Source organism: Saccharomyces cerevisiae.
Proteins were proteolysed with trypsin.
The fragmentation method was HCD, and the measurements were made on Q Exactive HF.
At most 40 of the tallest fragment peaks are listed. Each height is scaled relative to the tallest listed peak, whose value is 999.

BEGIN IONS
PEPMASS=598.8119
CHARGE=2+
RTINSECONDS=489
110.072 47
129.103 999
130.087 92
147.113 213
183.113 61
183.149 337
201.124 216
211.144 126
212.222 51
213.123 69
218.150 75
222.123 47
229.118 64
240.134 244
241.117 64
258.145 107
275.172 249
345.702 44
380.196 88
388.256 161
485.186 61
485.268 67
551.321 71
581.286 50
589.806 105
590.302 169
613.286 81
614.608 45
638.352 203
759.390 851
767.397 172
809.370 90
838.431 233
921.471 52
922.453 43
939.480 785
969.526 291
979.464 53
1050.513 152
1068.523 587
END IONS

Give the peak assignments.
129.103: y1-H2O
130.087: y1-NH3
147.113: y1
201.124: y2-NH3
218.150: y2
240.134: b2-H2O
241.117: b2-NH3
258.145: b2
275.172: y3
388.256: y4
551.321: y5
589.806: precursor-H2O(2+)
590.302: precursor-NH3(2+)
638.352: y6
767.397: y7
809.370: b7
838.431: y8
921.471: y9-H2O
922.453: b8
939.480: y9
1050.513: b10
1068.523: y10

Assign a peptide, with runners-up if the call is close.
KETAESYLGAK [99%]

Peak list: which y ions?
y1, y2, y3, y4, y5, y6, y7, y8, y9 and y10.